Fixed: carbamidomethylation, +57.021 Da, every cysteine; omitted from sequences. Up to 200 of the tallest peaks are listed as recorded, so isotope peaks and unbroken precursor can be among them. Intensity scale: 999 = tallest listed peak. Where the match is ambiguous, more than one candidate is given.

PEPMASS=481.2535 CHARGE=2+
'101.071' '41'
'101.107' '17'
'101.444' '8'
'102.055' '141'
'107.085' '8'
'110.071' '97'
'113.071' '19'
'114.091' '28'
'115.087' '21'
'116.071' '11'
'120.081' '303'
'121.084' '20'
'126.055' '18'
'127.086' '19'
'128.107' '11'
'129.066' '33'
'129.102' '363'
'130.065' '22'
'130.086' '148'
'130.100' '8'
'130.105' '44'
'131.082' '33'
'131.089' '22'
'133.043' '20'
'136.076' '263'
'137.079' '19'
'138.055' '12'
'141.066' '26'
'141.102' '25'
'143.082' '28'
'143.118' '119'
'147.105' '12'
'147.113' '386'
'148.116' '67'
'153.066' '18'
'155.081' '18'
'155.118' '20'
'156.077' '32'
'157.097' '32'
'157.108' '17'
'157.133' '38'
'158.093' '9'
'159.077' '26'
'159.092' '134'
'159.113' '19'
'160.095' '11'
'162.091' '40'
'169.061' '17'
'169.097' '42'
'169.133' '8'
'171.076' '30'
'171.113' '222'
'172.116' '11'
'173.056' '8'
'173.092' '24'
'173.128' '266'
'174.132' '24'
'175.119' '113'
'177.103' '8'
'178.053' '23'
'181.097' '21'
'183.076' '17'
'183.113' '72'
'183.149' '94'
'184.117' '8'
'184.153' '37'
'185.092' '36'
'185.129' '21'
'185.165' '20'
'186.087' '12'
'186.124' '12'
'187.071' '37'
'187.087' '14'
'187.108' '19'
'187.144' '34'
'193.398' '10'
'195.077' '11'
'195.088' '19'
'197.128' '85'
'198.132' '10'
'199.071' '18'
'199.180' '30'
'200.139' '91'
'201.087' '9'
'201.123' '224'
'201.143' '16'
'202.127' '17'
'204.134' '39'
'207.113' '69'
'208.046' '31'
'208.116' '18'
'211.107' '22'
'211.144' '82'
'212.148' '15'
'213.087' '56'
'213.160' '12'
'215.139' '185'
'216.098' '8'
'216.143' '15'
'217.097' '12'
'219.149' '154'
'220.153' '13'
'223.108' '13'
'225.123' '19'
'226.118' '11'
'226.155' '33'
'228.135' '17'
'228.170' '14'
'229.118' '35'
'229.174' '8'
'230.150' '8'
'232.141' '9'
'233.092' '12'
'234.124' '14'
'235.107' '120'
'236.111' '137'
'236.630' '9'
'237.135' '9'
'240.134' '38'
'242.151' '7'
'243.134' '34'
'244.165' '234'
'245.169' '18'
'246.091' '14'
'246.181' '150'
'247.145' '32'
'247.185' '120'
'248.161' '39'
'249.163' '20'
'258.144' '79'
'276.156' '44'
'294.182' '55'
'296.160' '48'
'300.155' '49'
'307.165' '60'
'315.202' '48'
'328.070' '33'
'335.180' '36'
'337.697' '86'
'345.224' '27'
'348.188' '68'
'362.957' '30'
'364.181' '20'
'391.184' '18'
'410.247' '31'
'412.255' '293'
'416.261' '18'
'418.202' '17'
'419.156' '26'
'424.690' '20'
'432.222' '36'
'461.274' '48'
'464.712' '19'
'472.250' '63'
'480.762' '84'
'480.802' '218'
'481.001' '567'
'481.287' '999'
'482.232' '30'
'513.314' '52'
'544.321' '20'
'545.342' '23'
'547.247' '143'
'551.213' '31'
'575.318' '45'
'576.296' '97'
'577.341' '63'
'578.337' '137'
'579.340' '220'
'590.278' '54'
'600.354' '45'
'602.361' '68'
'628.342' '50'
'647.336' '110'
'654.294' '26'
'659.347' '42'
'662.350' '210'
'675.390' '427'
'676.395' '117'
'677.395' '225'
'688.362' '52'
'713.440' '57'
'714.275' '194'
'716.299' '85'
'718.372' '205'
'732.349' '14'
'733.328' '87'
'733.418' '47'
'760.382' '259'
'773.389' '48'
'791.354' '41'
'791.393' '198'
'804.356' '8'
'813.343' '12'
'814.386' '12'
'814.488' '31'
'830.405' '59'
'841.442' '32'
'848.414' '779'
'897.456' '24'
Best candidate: LGESYPAPK
Estimated confidence: very high
Calculated monoisotopic mass: 960.4916 Da
Intensity explained: 27%
Backbone bonds with an ion: 8 of 8
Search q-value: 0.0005
Protein: Zinc finger CCCH domain-containing protein 13-like isoform X1 (LOC107811702, A0A1S4BTH2)
Location: 1120-1128
Observed mass: 960.492 Da
Residues whose order the peaks leave open: none
Peaks accounted for: 147.11 y1; 244.17 y2; 315.20 y3; 412.26 y4; 575.32 y5; 662.35 y6; 791.39 y7; 848.41 y8; 171.11 b2; 300.16 b3; 129.10 y1-H2O; 130.09 y1-NH3; 226.16 y2-H2O; 773.39 y7-H2O; 830.41 y8-H2O; 143.12 a2; 472.25 parent-H2O²⁺; 101.11 Imm-K; 102.06 Imm-E; 136.08 Imm-Y; 137.08 Imm-Y iso1; 148.12 y1 iso1; 172.12 b2 iso1; 245.17 y2 iso1

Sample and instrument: Source organism: Nicotiana benthamiana. Sample conditions: material: leaf nuclear fractions and isolated Cajal bodies; extract: fluorescence-activated sorted nuclei and particles, crosslink reversed; method: label-free, Orbitrap Exploris 480, top20 HCD; pooled peak list. The protease used was trypsin. Charge deconvolution was applied to those fragments whose charge was readable.